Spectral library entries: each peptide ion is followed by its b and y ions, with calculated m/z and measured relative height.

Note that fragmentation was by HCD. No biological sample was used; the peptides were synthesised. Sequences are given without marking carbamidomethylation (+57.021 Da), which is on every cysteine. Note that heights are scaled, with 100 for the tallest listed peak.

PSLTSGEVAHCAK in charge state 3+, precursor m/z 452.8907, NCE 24
147.11 / 28 y1
185.09 / 35 b2
218.15 / 5 y2
258.12 / 10 y4^2+
293.64 / 21 y5^2+
298.18 / 4 b3
343.18 / 18 y6^2+
378.18 / 19 y3
399.22 / 6 b4
436.21 / 11 y8^2+
479.72 / 26 y9^2+
490.25 / 6 b10^2+
515.24 / 36 y4
530.25 / 69 y10^2+
543.28 / 11 b6
570.26 / 6 b11^2+
586.28 / 50 y5
586.79 / 78 y11^2+
630.31 / 100 y12^2+
672.32 / 34 b7
685.35 / 26 y6
771.39 / 9 b8
871.41 / 9 y8
958.44 / 14 y9
1059.49 / 7 y10

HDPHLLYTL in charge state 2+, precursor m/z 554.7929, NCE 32
132.10 / 16 y1
233.15 / 32 y2
244.11 / 24 b4^2+
253.09 / 35 b2
300.65 / 100 b5^2+
350.15 / 3 b3
357.19 / 63 b6^2+
396.21 / 4 y3
438.72 / 16 b7^2+
487.20 / 47 b4
489.25 / 5 b8^2+
600.29 / 33 b5
713.37 / 29 b6
759.44 / 1 y6
856.49 / 2 y7
876.44 / 8 b7
971.52 / 1 y8

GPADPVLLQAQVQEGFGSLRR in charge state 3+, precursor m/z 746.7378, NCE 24
155.08 / 13 b2
175.12 / 1 y1
226.12 / 13 b3
341.15 / 52 b4
396.73 / 1 y7^2+
438.20 / 2 b5
537.27 / 3 b6
638.84 / 1 y11^2+
650.35 / 4 b7
674.36 / 3 y12^2+
738.39 / 12 y13^2+
763.43 / 2 b8
792.45 / 1 y7
794.93 / 16 y14^2+
851.47 / 13 y15^2+
891.49 / 1 b9
901.01 / 7 y16^2+
949.53 / 100 y17^2+
1007.05 / 19 y18^2+
1042.57 / 13 y19^2+

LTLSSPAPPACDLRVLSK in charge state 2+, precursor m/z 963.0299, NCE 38
147.11 / 22 y1
215.14 / 79 b2
234.14 / 43 y2
415.26 / 5 b4
579.82 / 38 y10^2+
602.40 / 11 y5
628.34 / 78 y11^2+
715.48 / 93 y6
830.51 / 9 y7
990.54 / 10 y8
1061.58 / 18 y9
1158.63 / 70 y10
1255.68 / 100 y11
1326.72 / 14 y12
1423.77 / 71 y13
1510.80 / 14 y14
1597.84 / 11 y15

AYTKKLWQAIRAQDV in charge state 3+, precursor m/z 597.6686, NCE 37
118.09 / 19 y1
233.11 / 12 y2
235.11 / 43 b2
336.16 / 11 b3
361.17 / 3 y3
510.29 / 5 b8^2+
588.31 / 28 y5
592.35 / 9 b5
664.38 / 21 y11^2+
680.40 / 5 b11^2+
701.39 / 42 y6
705.43 / 10 b6
728.43 / 18 y12^2+
772.43 / 100 y7
778.95 / 23 y13^2+
779.95 / 5 b13^2+
837.46 / 5 b14^2+
860.48 / 9 y14^2+
900.49 / 52 y8
1086.57 / 58 y9
1199.65 / 37 y10
1327.75 / 11 y11

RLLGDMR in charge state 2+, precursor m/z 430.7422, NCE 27
175.12 / 7 y1
270.19 / 1 b2
306.16 / 100 y2
383.28 / 1 b3
440.30 / 2 b4
478.21 / 1 y4
555.32 / 85 b5
591.29 / 3 y5
686.37 / 3 b6
704.38 / 5 y6

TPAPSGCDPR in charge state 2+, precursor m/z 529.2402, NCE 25
175.12 / 4 y1
199.11 / 9 b2
270.14 / 13 b3
272.17 / 100 y2
367.20 / 1 b4
394.67 / 8 y7^2+
430.19 / 9 y8^2+
478.72 / 7 y9^2+
604.25 / 3 y5
691.28 / 2 y6
786.31 / 68 b8
788.34 / 23 y7
859.37 / 7 y8

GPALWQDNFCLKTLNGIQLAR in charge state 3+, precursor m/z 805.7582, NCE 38
155.08 / 81 b2
175.12 / 22 y1
226.12 / 100 b3
246.16 / 7 y2
339.20 / 9 b4
359.24 / 8 y3
487.30 / 13 y4
525.28 / 5 b5
557.34 / 3 y10^2+
600.38 / 4 y5
613.88 / 1 y11^2+
657.40 / 29 y6
693.90 / 2 y12^2+
767.43 / 2 y13^2+
771.45 / 33 y7
824.45 / 3 y14^2+
881.97 / 2 y15^2+
884.53 / 28 y8
946.00 / 2 y16^2+
985.58 / 59 y9
1039.04 / 1 y17^2+
1113.67 / 32 y10
1226.76 / 16 y11
1386.79 / 16 y12
1533.86 / 4 y13
1647.90 / 3 y14
1762.93 / 3 y15

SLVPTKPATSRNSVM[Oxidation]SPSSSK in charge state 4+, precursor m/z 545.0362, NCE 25
147.11 / 1 y1
201.12 / 33 b2
234.14 / 1 y2
253.13 / 1 y5^2+
296.65 / 1 y6^2+
300.19 / 9 b3
321.18 / 1 y3
370.17 / 1 y7^2+
408.21 / 1 y4
447.25 / 1 b13^3+
505.26 / 1 y5
517.92 / 1 y15^3+
529.28 / 1 b15^3+
560.62 / 3 y16^3+
592.29 / 2 y6
594.30 / 1 y17^3+
598.29 / 1 y11^2+
626.65 / 100 y18^3+
641.81 / 1 y12^2+
648.67 / 1 b19^3+
659.67 / 36 y19^3+
670.37 / 1 b13^2+
692.33 / 1 y13^2+
697.37 / 1 y20^3+
719.90 / 1 b14^2+
727.85 / 1 y14^2+
739.33 / 1 y7
776.38 / 12 y15^2+
793.42 / 1 b15^2+
840.42 / 1 y16^2+
890.95 / 1 y17^2+